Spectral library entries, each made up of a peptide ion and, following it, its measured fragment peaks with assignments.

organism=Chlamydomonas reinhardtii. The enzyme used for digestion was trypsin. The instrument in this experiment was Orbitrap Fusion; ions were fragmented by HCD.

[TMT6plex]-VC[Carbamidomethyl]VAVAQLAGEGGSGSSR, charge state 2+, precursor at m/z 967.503
107.497|28
107.506|24
107.553|23
107.562|19
107.608|9
107.618|7
173.148|10
173.464|7
173.483|6
175.119|17 (y1)
230.170|94 (cleaved tag)
301.244|41 (a1)
329.238|73 (b1)
331.142|6 (int C[Carbamidomethyl]VA)
376.275|9
461.272|14 (a2)
489.271|70 (b2)
493.234|6 (y5)
497.329|6
550.260|7 (y6)
560.343|34 (a3)
588.338|56 (b3)
590.251|10 (y7-NH3)
607.280|52 (y7)
631.381|7 (a4)
659.248|5
659.376|100 (b4)
730.445|15 (a5)
736.325|6 (y8)
758.445|90 (b5)
776.322|9 (y9-NH3)
793.341|26 (y9)
829.482|51 (b6)
847.349|6 (y10-NH3)
864.383|45 (y10)
922.002|6
945.987|5
946.500|11
949.486|12
950.008|5
952.502|13
957.540|55 (b7)
958.513|66
958.997|67 (parent-NH3 2+)
960.466|7
977.469|29 (y11)
978.460|14
1070.627|29 (b8)
1087.501|6
1088.509|10 (y12-NH3)
1105.524|33 (y12)
1107.512|5
1141.663|28 (b9)
1158.550|6 (y13-H2O)
1176.563|92 (y13)
1198.680|10 (b10)
1275.633|59 (y14)
1327.717|16 (b11)
1329.668|5
1346.668|70 (y15)
1445.746|22 (y16)
1605.770|31 (y17)
1779.877|6
1932.771|8
Probability: 99%

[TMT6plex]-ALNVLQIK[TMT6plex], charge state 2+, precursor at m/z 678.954
120.080|13
136.076|32
173.462|8
173.480|18
175.118|8
201.086|8
230.171|66 (cleaved tag)
240.097|8
248.181|9
273.211|14 (a1)
301.208|32 (b1)
376.276|81 (y1)
390.149|8
414.293|26 (b2)
433.298|7
473.332|10
475.343|16
489.359|32 (y2)
490.313|17
492.272|12
528.335|43 (b3)
529.331|7
546.384|11
599.406|13 (y3-H2O)
600.395|11 (y3-NH3)
617.421|32 (y3)
627.407|50 (b4)
628.402|10
639.346|7
647.393|8
649.388|6
655.329|20
669.950|9 (parent-H2O 2+)
670.440|36 (parent-NH3 2+)
698.441|14
699.435|8
700.417|22
709.447|13
721.399|15
730.502|40 (y4)
740.498|30 (b5)
768.412|27
774.469|10
810.492|12
811.507|9
820.436|11
829.573|19 (y5)
863.483|9
868.544|47 (b6)
881.506|18
882.499|9
943.618|31 (y6)
981.641|31 (b7)
982.625|10
991.542|19
998.080|12
999.630|8
1010.545|12
1056.698|27 (y7)
1127.741|19
1128.720|9
1182.762|7
1199.770|100
1202.784|62
Probability: 99%

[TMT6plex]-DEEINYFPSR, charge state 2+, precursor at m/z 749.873
112.086|3 (imm(R-NH3))
120.081|16 (imm(F))
136.076|27 (imm(Y))
158.092|3 (y1-NH3)
173.461|3
173.481|7
175.119|29 (y1)
185.091|5 (int PS)
230.170|22 (cleaved tag)
245.124|8 (y2-NH3)
248.180|5
273.212|4
299.170|5
324.166|5
342.178|42 (y3-NH3)
345.197|24 (b1)
359.204|21 (y3)
444.301|4
446.246|8 (a2)
474.241|17 (b2)
489.249|9 (y4-NH3)
497.240|4
506.274|11 (y4)
575.289|10 (a3)
602.279|4
603.283|43 (b3)
669.330|9 (y5)
674.359|16
688.372|8 (a4)
696.844|6
716.368|29 (b4)
717.402|11
732.357|4
733.390|6
740.866|37 (parent-H2O 2+)
741.365|39 (parent-NH3 2+)
766.343|7
783.379|20 (y6)
786.450|6
802.417|6 (a5)
829.413|5
830.411|78 (b5)
854.445|4
868.422|4
872.457|4
873.456|7
896.463|30 (y7)
965.479|18 (a6)
972.529|5
975.465|3 (b6-H2O)
993.475|70 (b6)
1025.508|23 (y8)
1055.573|4
1112.545|16 (a7)
1123.526|3 (b7-NH3)
1137.540|4
1140.543|47 (b7)
1154.550|39 (y9)
1269.575|21
1323.582|11
1324.601|14
1326.599|11
1341.611|100
1344.620|80
Probability: 99%